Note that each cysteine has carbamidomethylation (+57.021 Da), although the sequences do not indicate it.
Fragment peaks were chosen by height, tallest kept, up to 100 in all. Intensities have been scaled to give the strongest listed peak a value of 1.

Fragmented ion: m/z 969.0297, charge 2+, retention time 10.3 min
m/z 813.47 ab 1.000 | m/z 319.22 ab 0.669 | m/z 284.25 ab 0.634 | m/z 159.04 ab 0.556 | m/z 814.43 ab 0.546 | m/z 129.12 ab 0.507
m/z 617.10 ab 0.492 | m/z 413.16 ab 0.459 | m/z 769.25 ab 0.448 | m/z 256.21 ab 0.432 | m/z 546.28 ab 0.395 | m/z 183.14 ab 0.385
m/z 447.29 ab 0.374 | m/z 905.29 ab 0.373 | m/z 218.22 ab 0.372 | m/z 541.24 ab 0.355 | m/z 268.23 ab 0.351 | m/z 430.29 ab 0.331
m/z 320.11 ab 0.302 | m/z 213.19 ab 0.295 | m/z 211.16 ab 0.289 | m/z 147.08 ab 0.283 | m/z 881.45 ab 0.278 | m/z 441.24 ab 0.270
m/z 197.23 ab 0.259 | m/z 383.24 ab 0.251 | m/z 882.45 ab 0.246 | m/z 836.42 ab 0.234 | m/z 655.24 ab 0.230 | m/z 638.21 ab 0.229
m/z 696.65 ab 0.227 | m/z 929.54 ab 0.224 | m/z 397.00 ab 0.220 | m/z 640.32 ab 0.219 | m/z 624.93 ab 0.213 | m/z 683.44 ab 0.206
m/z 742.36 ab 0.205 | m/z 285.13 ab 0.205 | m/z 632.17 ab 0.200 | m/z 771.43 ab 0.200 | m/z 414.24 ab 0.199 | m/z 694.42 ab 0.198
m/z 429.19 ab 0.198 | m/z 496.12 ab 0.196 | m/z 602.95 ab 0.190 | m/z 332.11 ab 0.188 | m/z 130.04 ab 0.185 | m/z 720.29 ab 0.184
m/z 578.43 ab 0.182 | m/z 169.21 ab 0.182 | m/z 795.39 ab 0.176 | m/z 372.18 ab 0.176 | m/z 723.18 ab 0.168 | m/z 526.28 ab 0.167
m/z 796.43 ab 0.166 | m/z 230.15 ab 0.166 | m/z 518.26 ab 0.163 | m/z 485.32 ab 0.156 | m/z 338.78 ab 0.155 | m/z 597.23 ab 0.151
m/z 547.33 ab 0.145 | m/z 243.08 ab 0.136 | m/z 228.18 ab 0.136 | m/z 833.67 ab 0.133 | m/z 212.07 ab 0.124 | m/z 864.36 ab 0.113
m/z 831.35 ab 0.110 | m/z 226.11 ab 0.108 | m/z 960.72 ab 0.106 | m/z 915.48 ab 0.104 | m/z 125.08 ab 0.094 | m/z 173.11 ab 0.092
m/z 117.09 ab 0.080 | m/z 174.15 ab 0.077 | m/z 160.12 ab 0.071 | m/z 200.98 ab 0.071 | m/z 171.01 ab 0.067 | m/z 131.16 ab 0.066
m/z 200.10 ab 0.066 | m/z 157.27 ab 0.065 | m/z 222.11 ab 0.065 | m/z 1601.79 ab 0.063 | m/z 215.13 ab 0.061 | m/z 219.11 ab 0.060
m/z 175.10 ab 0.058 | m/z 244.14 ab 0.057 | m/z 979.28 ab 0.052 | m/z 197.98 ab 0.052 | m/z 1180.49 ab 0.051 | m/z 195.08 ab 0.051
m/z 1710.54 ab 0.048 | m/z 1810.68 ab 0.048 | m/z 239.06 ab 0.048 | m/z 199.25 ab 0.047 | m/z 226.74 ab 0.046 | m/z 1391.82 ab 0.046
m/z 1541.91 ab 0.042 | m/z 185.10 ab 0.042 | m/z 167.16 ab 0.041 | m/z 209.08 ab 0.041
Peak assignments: y1-H2O at 129.12, y1 at 147.08, Imm-W at 159.04, a2 at 183.14, y2-H2O at 200.10, y2-NH3 at 200.98, b2 at 211.16, y2 at 218.22, y3 at 319.22, y4-H2O at 429.19, y4 at 447.29, b4 at 526.28, y5 at 546.28, y5 13C at 547.33, y8-H2O at 795.39, y8 at 813.47, y8 13C at 814.43, b7-NH3 at 864.36, b7 at 881.45, b12 at 1391.82, b14-NH3 at 1601.79
What it could be:
1. LPWEQNLKDPVAVQTAK | 99%
Theoretical neutral mass: 1936.0418 Da; Mass error: +1.6 ppm; Explained intensity: 33%; Cleavages seen: 9 of 16; Order not shown by the fragments: L1-P2, W3-E4, Q5-L7, K8-D9, P10-A12

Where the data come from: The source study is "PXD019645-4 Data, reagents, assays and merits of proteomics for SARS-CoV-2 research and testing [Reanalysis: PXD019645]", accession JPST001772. The digestion used trypsin. Run on Orbitrap Fusion Lumos. The fragment scans are low resolution (about ±0.5 m/z).